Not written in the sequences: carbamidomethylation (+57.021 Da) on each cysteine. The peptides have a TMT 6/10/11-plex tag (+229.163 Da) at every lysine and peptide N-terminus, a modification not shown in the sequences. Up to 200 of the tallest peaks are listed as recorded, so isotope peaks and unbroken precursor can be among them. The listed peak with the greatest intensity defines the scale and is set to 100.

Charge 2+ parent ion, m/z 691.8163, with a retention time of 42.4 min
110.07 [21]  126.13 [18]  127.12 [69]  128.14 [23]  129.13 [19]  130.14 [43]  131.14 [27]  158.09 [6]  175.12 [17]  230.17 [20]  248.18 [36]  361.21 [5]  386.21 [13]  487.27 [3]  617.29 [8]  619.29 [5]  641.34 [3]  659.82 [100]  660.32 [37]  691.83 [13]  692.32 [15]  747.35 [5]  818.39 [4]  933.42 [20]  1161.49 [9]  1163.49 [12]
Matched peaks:
y1+ 175.12
b1+ 361.21
b3+ 619.29
b4+ 747.35
b5+ 818.39
b6+ 933.42
y1-NH3+ 158.09
y3-CH4SO+ 386.21
p-CH4SO++ 659.82
cleaved tag 230.17
reporter ion 126.13
reporter ion 127.12
reporter ion 128.14
reporter ion 129.13
reporter ion 130.14
reporter ion 131.14
p-CH4SO++ M+1 660.32
Sequence: MEEQADQM[Oxidation]R - secure
Error: +0.8 ppm | Cleavages seen: 6 of 8

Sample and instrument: The specimen is from Felis catus. Sample details: material: serum. The proteins had been digested by trypsin. MS used: Q Exactive.